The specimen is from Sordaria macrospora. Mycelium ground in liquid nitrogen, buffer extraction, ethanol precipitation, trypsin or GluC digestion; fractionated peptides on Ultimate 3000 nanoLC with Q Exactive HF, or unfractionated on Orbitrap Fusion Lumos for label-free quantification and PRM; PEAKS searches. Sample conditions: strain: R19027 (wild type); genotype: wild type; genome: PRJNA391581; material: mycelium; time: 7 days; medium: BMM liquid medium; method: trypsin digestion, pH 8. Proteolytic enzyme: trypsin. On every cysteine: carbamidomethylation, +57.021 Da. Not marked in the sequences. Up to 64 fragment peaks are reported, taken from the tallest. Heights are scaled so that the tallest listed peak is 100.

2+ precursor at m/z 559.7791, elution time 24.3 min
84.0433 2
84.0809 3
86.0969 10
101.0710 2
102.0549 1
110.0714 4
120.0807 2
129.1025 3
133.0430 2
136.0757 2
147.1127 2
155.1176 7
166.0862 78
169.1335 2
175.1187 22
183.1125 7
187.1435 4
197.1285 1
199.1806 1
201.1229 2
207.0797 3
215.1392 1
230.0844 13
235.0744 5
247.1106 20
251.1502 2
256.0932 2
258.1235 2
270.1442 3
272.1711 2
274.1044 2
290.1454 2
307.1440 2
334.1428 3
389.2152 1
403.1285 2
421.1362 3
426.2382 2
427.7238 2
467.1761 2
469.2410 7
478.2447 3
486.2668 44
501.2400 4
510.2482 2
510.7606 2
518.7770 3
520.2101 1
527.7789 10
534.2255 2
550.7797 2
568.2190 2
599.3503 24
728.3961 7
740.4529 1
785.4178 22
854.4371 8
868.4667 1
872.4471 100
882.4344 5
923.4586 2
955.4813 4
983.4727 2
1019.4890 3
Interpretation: VM[+15.9949]SGELPVDR
Confidence in the match: 0.99
Competing matches: none
Elemental formula: C46H79N13O17S; Mass error: -0.1 ppm; Backbone bonds with an ion: 9 of 9; Source protein: Transcription elongation factor (SMACR_05797, A0A8S8ZIT1); Location: 207-216; Species: Sordaria macrospora
Peak identities:
84.0433 2 imm. E-18
84.0809 3 ?
86.0969 10 imm. L/I
101.0710 2 ?
102.0549 1 imm. E
110.0714 4 ?
120.0807 2 ?
129.1025 3 ?
133.0430 2 ?
136.0757 2 ?
147.1127 2 ?
155.1176 7 ?
166.0862 78 ?
169.1335 2 int PV-28
175.1187 22 y1
183.1125 7 b2-64
187.1435 4 ?
197.1285 1 int PV
199.1806 1 ?
201.1229 2 ?
207.0797 3 int M[+15.9949]S-28
215.1392 1 ?
230.0844 13 ?
235.0744 5 int M[+15.9949]S
247.1106 20 b2
251.1502 2 ?
256.0932 2 int SGE-18
258.1235 2 ?
270.1442 3 b3-64
272.1711 2 ?
274.1044 2 int SGE
290.1454 2 y2
307.1440 2 ?
334.1428 3 b3
389.2152 1 y3
403.1285 2 ?
421.1362 3 int M[+15.9949]SGE
426.2382 2 ?
427.7238 2 y8-18^2+
467.1761 2 ?
469.2410 7 y4-17
478.2447 3 y9-64^2+
486.2668 44 y4
501.2400 4 y9-18^2+
510.2482 2 y9^2+
510.7606 2 ?
518.7770 3 ?
520.2101 1 b5
527.7789 10 p-64^2+
534.2255 2 ?
550.7797 2 p-18^2+
568.2190 2 ?
599.3503 24 y5
728.3961 7 y6
740.4529 1 ?
785.4178 22 y7
854.4371 8 y8-18
868.4667 1 ?
872.4471 100 y8
882.4344 5 ?
923.4586 2 ?
955.4813 4 y9-64
983.4727 2 ?
1019.4890 3 y9